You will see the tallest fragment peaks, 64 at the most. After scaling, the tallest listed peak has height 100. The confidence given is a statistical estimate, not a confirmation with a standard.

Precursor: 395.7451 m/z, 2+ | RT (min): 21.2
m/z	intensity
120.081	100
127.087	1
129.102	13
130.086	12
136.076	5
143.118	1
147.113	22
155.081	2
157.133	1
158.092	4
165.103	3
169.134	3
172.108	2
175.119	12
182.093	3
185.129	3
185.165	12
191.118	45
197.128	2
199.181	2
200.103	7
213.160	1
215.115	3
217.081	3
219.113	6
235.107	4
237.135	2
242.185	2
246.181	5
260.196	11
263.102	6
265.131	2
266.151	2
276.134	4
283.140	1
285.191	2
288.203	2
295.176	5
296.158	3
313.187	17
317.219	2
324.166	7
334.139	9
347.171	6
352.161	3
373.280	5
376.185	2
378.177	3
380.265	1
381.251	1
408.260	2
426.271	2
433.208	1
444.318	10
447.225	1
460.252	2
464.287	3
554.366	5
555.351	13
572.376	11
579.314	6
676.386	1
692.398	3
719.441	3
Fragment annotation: 147.113 (y1); 260.196 (y2); 373.280 (y3); 444.318 (y4); 572.376 (y5); 719.441 (y6); 219.113 (b2); 347.171 (b3); 129.102 (y1-H2O); 130.086 (y1-NH3); 242.185 (y2-H2O); 555.351 (y5-NH3); 191.118 (a2); 157.133 (int(AL-CO)); 172.108 (int(QA-CO)); 185.129 (int(AL)); 200.103 (int(QA)); 276.134 (int(FQ)); 313.187 (int(QAL)); 426.271 (int(QALI)); 460.252 (int(FQAL)); 120.081 (immonium F)
Best hit: AFQALIK (prob. 0.99)
Modified residues: none | Molecular formula: C38H63N9O9 | Error: +1.0 ppm | Bond coverage: 6 of 6 | Protein's organism: Mus musculus | Order taken from the database: none

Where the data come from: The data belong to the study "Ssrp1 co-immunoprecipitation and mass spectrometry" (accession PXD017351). Species of origin: Mus musculus. Sample conditions: strain: E14 embryonic stem cells; material: cells; treatment: control: 3HA tag only (empty pCAG-3HA); extract: anti-HA immunoprecipitation. The protease used was trypsin. Instrument and fragmentation method: Q Exactive, HCD.